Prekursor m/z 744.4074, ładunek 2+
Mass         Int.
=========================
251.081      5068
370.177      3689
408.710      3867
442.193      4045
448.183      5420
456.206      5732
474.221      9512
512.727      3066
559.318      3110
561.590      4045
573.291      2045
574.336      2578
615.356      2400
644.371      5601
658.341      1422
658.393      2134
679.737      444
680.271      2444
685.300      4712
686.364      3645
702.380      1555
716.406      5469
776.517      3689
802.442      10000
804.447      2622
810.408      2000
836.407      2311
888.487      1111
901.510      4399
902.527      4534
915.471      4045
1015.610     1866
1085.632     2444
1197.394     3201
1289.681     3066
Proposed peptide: ISDSALVSAAVLADR (0.90)
Formula: C63H110N18O23; Theoretical neutral mass: 1486.7991 Da; Share of listed intensity explained: 36%; Bonds covered: 6 of 14; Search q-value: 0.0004; Observed mass: 1486.800 Da; Order not fixed by the main ion series: I1-S4, S8-A9, V11-R15
Annotated peaks: 456.21 -> b(5)-H2O, 474.22 -> b(5), 644.37 -> y(6), 686.36 -> b(7), 802.44 -> y(8), 901.51 -> y(9), 915.47 -> b(10), 1085.63 -> y(11)

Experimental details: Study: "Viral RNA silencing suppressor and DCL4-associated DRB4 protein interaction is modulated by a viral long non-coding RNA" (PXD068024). Organism of origin: Nicotiana benthamiana. Conditions of this sample: material: leaf; treatment: TurboID-EYFP-p14 (bait); extract: streptavidin enrichment of biotinylated proteins; dose: 200 µM biotin; time: 40 h post-infiltration plus 6 h biotin; method: timsTOF Pro 2, DDA. Digestion protease: trypsin.